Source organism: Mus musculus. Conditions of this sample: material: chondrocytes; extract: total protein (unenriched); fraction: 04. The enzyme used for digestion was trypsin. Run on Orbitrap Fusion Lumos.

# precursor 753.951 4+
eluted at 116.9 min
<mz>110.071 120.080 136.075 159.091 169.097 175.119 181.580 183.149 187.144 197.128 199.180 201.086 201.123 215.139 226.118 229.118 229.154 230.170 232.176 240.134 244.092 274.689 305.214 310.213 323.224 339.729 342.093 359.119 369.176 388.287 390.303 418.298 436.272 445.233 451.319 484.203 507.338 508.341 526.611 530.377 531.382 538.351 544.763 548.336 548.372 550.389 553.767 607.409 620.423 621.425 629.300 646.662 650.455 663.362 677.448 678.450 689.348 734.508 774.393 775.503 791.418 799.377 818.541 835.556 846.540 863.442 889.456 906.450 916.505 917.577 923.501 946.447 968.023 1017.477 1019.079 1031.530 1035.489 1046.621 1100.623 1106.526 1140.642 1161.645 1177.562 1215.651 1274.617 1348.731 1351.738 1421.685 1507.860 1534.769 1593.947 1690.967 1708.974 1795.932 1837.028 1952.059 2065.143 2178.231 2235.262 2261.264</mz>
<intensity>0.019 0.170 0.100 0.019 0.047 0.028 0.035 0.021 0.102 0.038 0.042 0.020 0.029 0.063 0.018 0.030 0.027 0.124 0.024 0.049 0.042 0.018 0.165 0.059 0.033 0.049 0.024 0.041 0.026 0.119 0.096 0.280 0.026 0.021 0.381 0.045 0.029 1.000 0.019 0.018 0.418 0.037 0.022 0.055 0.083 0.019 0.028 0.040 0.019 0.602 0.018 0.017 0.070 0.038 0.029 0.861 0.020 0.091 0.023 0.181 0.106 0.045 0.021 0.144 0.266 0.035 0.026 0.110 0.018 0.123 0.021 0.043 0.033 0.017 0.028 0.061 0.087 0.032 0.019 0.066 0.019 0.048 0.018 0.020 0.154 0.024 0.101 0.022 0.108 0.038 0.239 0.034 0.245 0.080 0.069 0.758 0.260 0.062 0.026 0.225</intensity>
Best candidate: (tmtpro)-IIFPAAEDK(tmtpro)DQDLITIIGK(tmtpro), very high
Modified residues: a TMTpro tag on the N-terminus, a TMTpro tag on K9 and a TMTpro tag on K19
Chemical formula: C120[13C]21H233N25[15N]6O39
Theoretical neutral mass: 3011.7729 Da
Explained intensity: 76%
Cleavages seen: 18 of 18
From protein: Vigilin (Hdlbp, Q8VDJ3)
Protein positions: 761-779
Precursor neutral mass: 3011.775 Da
Order taken from the database: none
Ions assigned: 120.080 (immonium F), 169.097 (PA internal), 187.144 (IT-CO internal), 197.128 (IT-H2O internal), 201.086 (AE internal), 201.123 (DL-CO internal), 215.139 (IT internal), 229.118 (DL internal), 240.134 (PAA internal), 244.092 (DQ internal), 305.214 (tag ion), 359.119 (DQD internal), 369.176 (PAAE internal), 390.303 (a1), 418.298 (b1), 451.319 (y1), 484.203 (PAAED internal), 508.341 (y2), 531.382 (b2), 548.336 (DK(tmtpro) internal), 621.425 (y3), 650.455 (a3), 663.362 (DK(tmtpro)D internal), 678.450 (b3), 734.508 (y4), 775.503 (b4), 791.418 (DK(tmtpro)DQ internal), 818.541 (a5), 835.556 (y5), 846.540 (b5), 916.505 (PAAEDK(tmtpro) internal), 917.577 (b6), 968.023 (b12-NH3 2+), 1046.621 (b7), 1161.645 (b8), 1593.947 (b9), 1690.967 (b10-H2O), 1708.974 (b10), 1837.028 (b11), 1952.059 (b12), 2065.143 (b13), 2178.231 (b14), 2261.264 (b15-H2O)